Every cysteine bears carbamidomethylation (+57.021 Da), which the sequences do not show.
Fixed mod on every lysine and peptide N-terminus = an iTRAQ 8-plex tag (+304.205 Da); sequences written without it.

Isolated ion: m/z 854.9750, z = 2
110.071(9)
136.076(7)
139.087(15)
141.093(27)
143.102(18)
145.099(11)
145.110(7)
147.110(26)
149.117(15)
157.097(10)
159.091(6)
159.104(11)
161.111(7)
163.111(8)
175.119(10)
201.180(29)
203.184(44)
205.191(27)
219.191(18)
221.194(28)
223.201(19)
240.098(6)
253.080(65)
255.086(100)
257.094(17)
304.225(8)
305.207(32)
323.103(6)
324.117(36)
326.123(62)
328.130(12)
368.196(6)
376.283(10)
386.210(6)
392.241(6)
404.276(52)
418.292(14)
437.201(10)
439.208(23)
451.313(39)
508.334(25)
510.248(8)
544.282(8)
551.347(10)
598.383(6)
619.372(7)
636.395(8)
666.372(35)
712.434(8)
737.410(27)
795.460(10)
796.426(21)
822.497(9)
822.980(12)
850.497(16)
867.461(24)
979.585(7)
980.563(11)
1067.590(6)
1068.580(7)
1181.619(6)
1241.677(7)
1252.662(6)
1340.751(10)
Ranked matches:
  VFDAIM[+15.9949]NFK (99%)
Intensity explained: 21% | Cleavages seen: 8 of 8 | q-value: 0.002 | Observed mass: 1707.935 Da | Residues the ladder does not order: none
Matched peaks:
376.283	a1
404.276	b1
451.313	y1
551.347	b2
598.383	y2
666.372	b3
712.434	y3
737.410	b4
795.460	y4-CH4SO
822.497	a5
822.980	precursor-CH4SO²⁺
850.497	b5
979.585	y6-CH4SO
1241.677	y8-CH4SO

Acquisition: The sample material stems from Sus scrofa domesticus. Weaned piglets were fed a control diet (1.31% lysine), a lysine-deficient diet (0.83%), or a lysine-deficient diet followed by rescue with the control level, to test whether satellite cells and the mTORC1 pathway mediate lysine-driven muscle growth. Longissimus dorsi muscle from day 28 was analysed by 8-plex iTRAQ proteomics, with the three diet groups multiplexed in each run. Recorded for this sample: run type: fraction series; strain: Duroc x Landrace x Large White crossbred; material: longissimus dorsi skeletal muscle; multiplexed diets: control (1.31% lysine), lysine deficiency (0.83% lysine), lysine rescue, pooled reference; fraction: 8. Protein cleavage by trypsin. Acquisition details: instrument Orbitrap Fusion, fragmentation HCD.